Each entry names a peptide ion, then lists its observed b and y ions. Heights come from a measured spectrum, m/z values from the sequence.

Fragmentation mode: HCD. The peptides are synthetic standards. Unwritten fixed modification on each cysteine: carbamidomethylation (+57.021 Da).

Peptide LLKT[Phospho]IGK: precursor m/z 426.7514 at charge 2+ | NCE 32
- 147.113 = 47.00 = y1
- 204.134 = 83.98 = y2
- 227.175 = 50.00 = b2
- 313.667 = 15.00 = y5^2
- 317.218 = 73.00 = y3
- 355.270 = 14.00 = b3
- 370.209 = 46.00 = y6^2
- 498.232 = 18.01 = y4
- 626.327 = 100.00 = y5
- 739.411 = 77.00 = y6

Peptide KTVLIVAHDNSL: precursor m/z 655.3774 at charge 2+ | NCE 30
- 110.071 = 15.22 = imm. H
- 132.102 = 21.74 = y1
- 219.134 = 15.22 = y2
- 230.150 = 47.82 = b2
- 329.218 = 26.09 = b3
- 442.302 = 45.65 = b4
- 489.293 = 21.74 = b9^2
- 546.314 = 54.35 = b10^2
- 555.386 = 52.18 = b5
- 585.263 = 89.12 = y5
- 589.830 = 63.06 = b11^2
- 654.455 = 28.26 = b6
- 656.300 = 86.94 = y6
- 725.492 = 21.74 = b7
- 755.368 = 100.00 = y7
- 868.452 = 76.11 = y8
- 981.536 = 69.59 = y9
- 1080.605 = 63.06 = y10
- 1181.652 = 54.35 = y11

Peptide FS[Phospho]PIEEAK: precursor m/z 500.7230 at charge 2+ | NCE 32
- 147.113 = 100.00 = y1
- 218.150 = 75.00 = y2
- 315.074 = 37.01 = b2
- 343.690 = 28.00 = y6^2
- 347.193 = 26.00 = y3
- 476.235 = 77.98 = y4
- 589.319 = 70.02 = y5
- 686.372 = 95.02 = y6
- 853.370 = 10.00 = y7

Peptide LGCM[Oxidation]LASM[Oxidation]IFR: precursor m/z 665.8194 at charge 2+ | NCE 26
- 171.113 = 3.30 = b2
- 175.119 = 16.48 = y1
- 322.187 = 24.17 = y2
- 331.143 = 29.66 = b3
- 435.271 = 12.08 = y3
- 478.179 = 28.56 = b4
- 500.751 = 5.49 = y8^2
- 580.767 = 83.50 = y9^2
- 582.307 = 13.18 = y4
- 591.263 = 19.78 = b5
- 609.277 = 27.47 = y10^2
- 662.300 = 18.68 = b6
- 669.339 = 72.51 = y5
- 740.376 = 100.00 = y6
- 749.332 = 2.20 = b7
- 853.460 = 52.73 = y7
- 896.367 = 4.39 = b8
- 1000.495 = 37.35 = y8
- 1009.452 = 8.79 = b9
- 1156.520 = 6.59 = b10
- 1160.526 = 4.39 = y9
- 1217.548 = 8.79 = y10

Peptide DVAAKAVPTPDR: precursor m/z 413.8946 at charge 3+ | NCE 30
- 175.119 = 37.01 = y1
- 194.103 = 6.00 = y3^2
- 215.103 = 28.00 = b2
- 286.140 = 11.00 = b3
- 290.146 = 4.00 = y2
- 293.153 = 10.00 = y5^2
- 357.177 = 9.00 = b4
- 387.199 = 68.02 = y3
- 442.253 = 5.00 = y8^2
- 485.272 = 6.00 = b5
- 488.246 = 16.00 = y4
- 513.291 = 7.00 = y10^2
- 556.309 = 23.00 = b6
- 585.299 = 100.00 = y5
- 655.377 = 14.00 = b7
- 684.367 = 18.01 = y6
- 755.405 = 25.00 = y7

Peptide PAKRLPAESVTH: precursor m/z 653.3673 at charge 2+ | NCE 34
- 156.077 = 100.00 = y1
- 169.097 = 2.00 = b2
- 257.124 = 49.00 = y2
- 356.193 = 3.00 = y3
- 432.259 = 3.00 = b8^2
- 443.225 = 5.00 = y4
- 453.293 = 7.00 = b4
- 475.775 = 13.00 = b9^2
- 525.309 = 9.00 = b10^2
- 566.377 = 5.00 = b5
- 569.322 = 1.00 = y10^2
- 572.267 = 1.00 = y5
- 575.833 = 7.00 = b11^2
- 604.841 = 2.00 = y11^2
- 734.467 = 3.00 = b7
- 740.357 = 4.00 = y7
- 853.441 = 2.00 = y8
- 863.510 = 11.00 = b8
- 950.542 = 10.00 = b9
- 1009.543 = 2.00 = y9
- 1049.610 = 18.99 = b10
- 1150.658 = 16.00 = b11

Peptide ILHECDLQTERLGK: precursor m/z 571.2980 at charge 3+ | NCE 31
- 147.113 = 7.00 = y1
- 204.134 = 6.00 = y2
- 227.175 = 9.00 = b2
- 237.163 = 3.00 = y4^2
- 301.685 = 1.00 = y5^2
- 317.218 = 3.00 = y3
- 327.157 = 1.00 = b5^2
- 352.208 = 10.00 = y6^2
- 364.234 = 20.00 = b3
- 384.671 = 18.99 = b6^2
- 416.238 = 7.00 = y7^2
- 441.213 = 3.00 = b7^2
- 472.780 = 17.00 = y8^2
- 473.319 = 6.00 = y4
- 493.277 = 7.00 = b4
- 505.242 = 2.00 = b8^2
- 530.293 = 2.00 = y9^2
- 602.362 = 16.00 = y5
- 610.309 = 10.00 = y10^2
- 653.308 = 4.00 = b5
- 674.830 = 32.01 = y11^2
- 698.338 = 5.00 = b11^2
- 703.410 = 77.00 = y6
- 743.359 = 100.00 = y12^2
- 754.880 = 2.00 = b12^2
- 768.334 = 54.00 = b6
- 783.391 = 3.00 = b13^2
- 799.901 = 15.00 = y13^2
- 831.468 = 28.00 = y7
- 881.419 = 16.00 = b7
- 944.552 = 5.00 = y8
- 1009.477 = 3.00 = b8
- 1059.579 = 3.00 = y9
- 1219.610 = 6.00 = y10
- 1348.653 = 4.00 = y11

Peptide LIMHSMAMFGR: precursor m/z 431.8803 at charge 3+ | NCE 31
- 175.119 = 20.00 = y1
- 190.108 = 2.00 = y3^2
- 227.175 = 9.00 = b2
- 232.140 = 22.00 = y2
- 248.141 = 2.00 = b4^2
- 255.628 = 1.00 = y4^2
- 291.657 = 4.00 = b5^2
- 379.209 = 72.02 = y3
- 468.713 = 64.99 = y8^2
- 495.275 = 4.00 = b4
- 510.249 = 42.99 = y4
- 534.233 = 16.00 = y9^2
- 581.286 = 46.00 = y5
- 582.307 = 18.99 = b5
- 590.775 = 7.00 = y10^2
- 712.327 = 34.01 = y6
- 713.347 = 15.00 = b6
- 784.384 = 10.00 = b7
- 799.359 = 100.00 = y7
- 936.418 = 17.00 = y8
- 1067.458 = 1.00 = y9

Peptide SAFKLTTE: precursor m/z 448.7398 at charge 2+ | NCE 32
- 148.060 = 100.00 = y1
- 159.076 = 91.99 = b2
- 249.108 = 56.98 = y2
- 463.240 = 12.00 = y4
- 547.324 = 20.00 = b5
- 591.335 = 62.99 = y5
- 648.372 = 17.00 = b6
- 738.403 = 87.01 = y6

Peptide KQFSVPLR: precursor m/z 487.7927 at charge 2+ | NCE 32
- 175.119 = 28.00 = y1
- 257.161 = 10.00 = b2
- 385.256 = 26.00 = y3
- 404.229 = 2.00 = b3
- 484.324 = 7.00 = y4
- 571.356 = 33.01 = y5
- 590.330 = 2.00 = b5
- 718.425 = 100.00 = y6
- 846.483 = 68.02 = y7